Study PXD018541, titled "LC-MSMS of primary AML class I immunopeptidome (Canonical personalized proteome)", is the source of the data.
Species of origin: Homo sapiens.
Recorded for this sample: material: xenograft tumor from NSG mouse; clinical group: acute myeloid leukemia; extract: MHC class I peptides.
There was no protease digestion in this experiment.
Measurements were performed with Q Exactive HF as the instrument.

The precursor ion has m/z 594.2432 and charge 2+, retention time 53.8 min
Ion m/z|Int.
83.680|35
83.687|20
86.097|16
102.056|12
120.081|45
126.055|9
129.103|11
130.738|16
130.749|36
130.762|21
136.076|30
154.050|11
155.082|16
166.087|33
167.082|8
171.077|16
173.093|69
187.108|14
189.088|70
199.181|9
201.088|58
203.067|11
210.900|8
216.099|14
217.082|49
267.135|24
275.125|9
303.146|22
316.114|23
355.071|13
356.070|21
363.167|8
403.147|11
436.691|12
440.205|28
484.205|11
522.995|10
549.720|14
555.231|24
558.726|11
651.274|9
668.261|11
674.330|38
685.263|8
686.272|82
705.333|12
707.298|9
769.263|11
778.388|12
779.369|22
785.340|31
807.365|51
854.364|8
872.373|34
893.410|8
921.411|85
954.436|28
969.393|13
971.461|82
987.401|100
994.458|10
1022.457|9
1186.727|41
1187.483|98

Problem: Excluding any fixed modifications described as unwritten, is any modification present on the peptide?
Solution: No, none.

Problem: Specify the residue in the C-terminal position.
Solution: The residue is phenylalanine (F).

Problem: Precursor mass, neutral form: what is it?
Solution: 1186.472 Da, calculated as (m/z − 1.00728) × 2.

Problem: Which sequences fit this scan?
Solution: AEDSVMDHHF
Estimated probability: 0.99

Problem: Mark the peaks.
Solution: y1 at 166.087, y2 at 303.146, y3 at 440.205, y4 at 555.231, y5 at 686.272, y6 at 785.340, y7 at 872.373, y7++ at 436.691, y8 at 987.401, y9++ at 558.726, b2 at 201.088, b3 at 316.114, b4 at 403.147, y5-H2O at 668.261, y7-H2O at 854.364, y8-H2O at 969.393, y9-H2O++ at 549.720, b5-H2O at 484.205, a2 at 173.093, p at 1187.483, E immonium at 102.056, F immonium at 120.081
Likely interfering peptide: SEYDRGVNTF (2+), giving b2 at 217.082, y2 at 267.135, b5 at 651.274, b7 at 807.365, b8 at 921.411, y8 at 971.461, b9 at 1022.457